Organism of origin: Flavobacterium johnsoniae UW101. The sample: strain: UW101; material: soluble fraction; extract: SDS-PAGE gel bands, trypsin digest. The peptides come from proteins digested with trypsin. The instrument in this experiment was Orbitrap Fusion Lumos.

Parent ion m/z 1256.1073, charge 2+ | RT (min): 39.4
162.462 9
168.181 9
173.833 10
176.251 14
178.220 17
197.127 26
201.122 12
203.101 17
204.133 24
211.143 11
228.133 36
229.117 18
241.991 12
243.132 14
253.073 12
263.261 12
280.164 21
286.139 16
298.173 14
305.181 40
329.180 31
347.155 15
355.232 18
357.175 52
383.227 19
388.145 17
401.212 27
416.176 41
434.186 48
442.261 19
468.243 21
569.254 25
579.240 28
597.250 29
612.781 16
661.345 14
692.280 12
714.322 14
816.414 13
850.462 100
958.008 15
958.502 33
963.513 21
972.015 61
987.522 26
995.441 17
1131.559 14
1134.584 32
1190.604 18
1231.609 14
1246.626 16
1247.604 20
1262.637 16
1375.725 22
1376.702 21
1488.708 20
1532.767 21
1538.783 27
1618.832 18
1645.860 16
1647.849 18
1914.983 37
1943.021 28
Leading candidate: AGVEIEDMQYIQFHPTALYTGK
Estimated confidence: 99%
Modified residues: none
Theoretical neutral mass: 2510.2152 Da
Error: -6.0 ppm
Bond coverage: 12 of 21
Source protein: L-aspartate oxidase (Fjoh_4056, A5FCK2)
Residues: 223-244
Protein's organism: Flavobacterium johnsoniae
Order not shown by the fragments: A1-V3, I5-D7, M8-Q9, P15-L18, G21-K22
Peak identities:
850.462 → y8+
357.175 → b4+
305.181 → y3+
228.133 → b3+
1134.584 → y10+
329.180 → a4+
1538.783 → y13+
987.522 → y9+
204.133 → y2+
1375.725 → y12+
468.243 → y4+
1247.604 → parent-NH3++
383.227 → int(PTAL)
1262.637 → y11+
286.139 → int(GVE)
714.322 → b7+